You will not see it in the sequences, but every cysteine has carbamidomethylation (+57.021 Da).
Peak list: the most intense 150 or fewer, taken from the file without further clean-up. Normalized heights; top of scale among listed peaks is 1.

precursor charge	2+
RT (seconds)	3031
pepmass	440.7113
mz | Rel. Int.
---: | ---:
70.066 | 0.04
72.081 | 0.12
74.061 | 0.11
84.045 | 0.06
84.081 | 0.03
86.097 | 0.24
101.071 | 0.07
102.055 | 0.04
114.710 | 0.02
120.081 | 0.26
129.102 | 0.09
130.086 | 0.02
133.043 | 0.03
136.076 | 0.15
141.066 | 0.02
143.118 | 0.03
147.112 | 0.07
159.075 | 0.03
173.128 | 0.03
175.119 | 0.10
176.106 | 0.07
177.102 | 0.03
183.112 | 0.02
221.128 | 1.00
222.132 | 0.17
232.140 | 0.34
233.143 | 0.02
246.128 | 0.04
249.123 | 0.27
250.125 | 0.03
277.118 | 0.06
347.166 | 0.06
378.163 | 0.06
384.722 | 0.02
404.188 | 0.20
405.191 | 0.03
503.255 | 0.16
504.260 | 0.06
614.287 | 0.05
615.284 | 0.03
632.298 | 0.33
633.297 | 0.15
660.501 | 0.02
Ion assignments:
y1+ 175.119
y2+ 232.140
y3+ 347.166
y4+ 404.188
y5+ 503.255
y6+ 632.298
b2+ 249.123
b3+ 378.163
y6-H2O+ 614.287
a1+ 74.061
a2+ 221.128
int FE 277.118
V immonium 72.081
E-H2O immonium 84.045
E immonium 102.055
F immonium 120.081
a2+ iso1 222.132
y2+ iso1 233.143
b2+ iso1 250.125
y4+ iso1 405.191
y5+ iso1 504.260
y6+ iso1 633.297
Top hit: TFEVGN(+0.98)GR
Conf.: 0.99
Other contenders: none in contention
Modified residues: deamidation on N6
Elemental formula: C37H57N11O14
Mass error: -0.7 ppm
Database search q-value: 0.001
Observed mass: 879.408 Da

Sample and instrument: Sample details: organism: Thalassiosira pseudonana; strain: CCMP1335; material: whole cells; treatment: zinc added (no cobalt); time: log phase; medium: EDTA-buffered trace metal seawater medium. The protease here was trypsin. Instrument of acquisition: Q Exactive.